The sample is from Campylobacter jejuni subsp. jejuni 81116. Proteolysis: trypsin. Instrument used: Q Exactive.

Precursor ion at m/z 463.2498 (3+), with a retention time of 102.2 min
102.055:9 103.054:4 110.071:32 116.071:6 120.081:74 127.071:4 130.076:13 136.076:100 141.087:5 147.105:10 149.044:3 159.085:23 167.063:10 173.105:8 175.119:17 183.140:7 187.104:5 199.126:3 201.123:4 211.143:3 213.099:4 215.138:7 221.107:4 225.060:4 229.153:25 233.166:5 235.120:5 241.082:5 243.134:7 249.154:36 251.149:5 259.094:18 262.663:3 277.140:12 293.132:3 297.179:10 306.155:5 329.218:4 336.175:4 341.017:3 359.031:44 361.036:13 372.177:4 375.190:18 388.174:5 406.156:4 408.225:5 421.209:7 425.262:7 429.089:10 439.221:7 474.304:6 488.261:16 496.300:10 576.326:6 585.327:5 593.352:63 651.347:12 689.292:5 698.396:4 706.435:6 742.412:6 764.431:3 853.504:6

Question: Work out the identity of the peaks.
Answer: y1 = 175.119; y3 = 425.262; y4 = 496.300; y5 = 593.352; y5²⁺ = 297.179; y6 = 706.435; y7 = 853.504; y5-NH3 = 576.326; internal IP = 211.143; internal LE-CO = 215.138; internal EE-H2O = 241.082; internal LE = 243.134; internal HL = 251.149; internal EE = 259.094; internal PAH = 306.155; internal LEE = 372.177; imm(E) = 102.055; imm(H) = 110.071; imm(F) = 120.081; imm(Y) = 136.076

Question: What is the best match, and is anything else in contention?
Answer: {"YLEEFIPAHLR": "near certain"}